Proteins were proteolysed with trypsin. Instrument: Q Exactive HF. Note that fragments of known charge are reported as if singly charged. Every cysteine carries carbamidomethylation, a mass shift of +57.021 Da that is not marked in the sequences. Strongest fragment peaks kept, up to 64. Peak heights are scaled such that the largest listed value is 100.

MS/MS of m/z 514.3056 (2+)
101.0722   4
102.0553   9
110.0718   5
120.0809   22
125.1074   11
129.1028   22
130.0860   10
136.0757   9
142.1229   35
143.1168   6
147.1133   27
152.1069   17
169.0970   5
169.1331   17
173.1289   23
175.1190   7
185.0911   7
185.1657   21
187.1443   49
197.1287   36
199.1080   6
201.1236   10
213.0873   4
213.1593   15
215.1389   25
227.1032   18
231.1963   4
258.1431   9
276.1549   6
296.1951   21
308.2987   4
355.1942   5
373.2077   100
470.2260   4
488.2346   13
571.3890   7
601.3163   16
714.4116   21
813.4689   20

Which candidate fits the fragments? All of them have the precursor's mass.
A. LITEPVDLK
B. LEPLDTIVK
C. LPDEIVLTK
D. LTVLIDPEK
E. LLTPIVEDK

Selected: D, LTVLIDPEK. b and y ions that find a matching peak: 1 for A, 1 for B, 1 for C, 7 for D and 1 for E.

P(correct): 99%
Peak labels:
- 147.1133: y1
- 276.1549: y2
- 373.2077: y3
- 488.2346: y4
- 601.3163: y5
- 813.4689: y7
- 215.1389: b2
- 129.1028: y1-H2O
- 130.0860: y1-NH3
- 258.1431: y2-H2O
- 355.1942: y3-H2O
- 470.2260: y4-H2O
- 197.1287: b2-H2O
- 296.1951: b3-H2O
- 187.1443: a2
- 173.1289: internal TV-CO
- 185.0911: internal DP-CO
- 185.1657: internal VL-CO
- 199.1080: internal PE-CO
- 201.1236: internal TV
- 213.0873: internal DP
- 213.1593: internal VL
- 227.1032: internal PE
- 102.0553: imm. E